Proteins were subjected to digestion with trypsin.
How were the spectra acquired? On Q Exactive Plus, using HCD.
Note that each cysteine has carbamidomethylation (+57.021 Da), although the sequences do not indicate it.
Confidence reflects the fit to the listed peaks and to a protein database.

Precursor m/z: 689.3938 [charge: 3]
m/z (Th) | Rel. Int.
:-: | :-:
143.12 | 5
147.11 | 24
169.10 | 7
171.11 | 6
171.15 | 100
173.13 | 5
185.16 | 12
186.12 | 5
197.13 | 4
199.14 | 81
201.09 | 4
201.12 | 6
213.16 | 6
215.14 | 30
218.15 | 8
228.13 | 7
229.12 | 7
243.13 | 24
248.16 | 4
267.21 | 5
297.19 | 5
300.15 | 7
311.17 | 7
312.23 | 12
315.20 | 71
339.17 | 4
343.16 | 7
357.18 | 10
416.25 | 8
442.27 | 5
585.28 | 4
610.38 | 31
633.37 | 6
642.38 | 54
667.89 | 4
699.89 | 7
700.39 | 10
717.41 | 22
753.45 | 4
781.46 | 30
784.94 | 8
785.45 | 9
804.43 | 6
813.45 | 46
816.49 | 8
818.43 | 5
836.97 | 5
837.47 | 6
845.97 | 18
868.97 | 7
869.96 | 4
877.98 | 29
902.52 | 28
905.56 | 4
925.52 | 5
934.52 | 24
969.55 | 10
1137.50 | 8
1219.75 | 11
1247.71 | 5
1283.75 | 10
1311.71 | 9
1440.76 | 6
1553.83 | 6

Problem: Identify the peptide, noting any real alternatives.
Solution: VVLEGGIDPILRGLM(+15.99)ATPAK
Reliability: 99%

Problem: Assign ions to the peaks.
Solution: 171.15 is a2; 199.14 is b2; 315.20 is y3; 642.38 is y12++; 813.45 is y16++; 610.38 is y12-CH4SO++; 215.14 is internal LE-CO; 781.46 is y16-CH4SO++; 877.98 is y17++; 902.52 is y18-CH4SO++; 147.11 is y1; 934.52 is y18++; 243.13 is internal LE; 845.97 is y17-CH4SO++; 185.16 is internal VL-CO; 312.23 is b3; 1219.75 is y12-CH4SO; 1283.75 is y12; 700.39 is y13++ 13C; 357.18 is internal LEGG; 785.45 is y15++ 13C; 416.25 is y4; 218.15 is y2; 784.94 is y15++; 699.89 is y13++; 229.12 is internal ID; 228.13 is internal GGI; 868.97 is y17-H2O++; 300.15 is internal LEG; 169.10 is internal PA; 343.16 is internal GGID; 213.16 is internal VL; 201.12 is y2-NH3; 633.37 is y12-H2O++; 171.11 is internal GI; 804.43 is y8; 297.19 is y3-H2O; 143.12 is internal GI-CO; 667.89 is y13-CH4SO++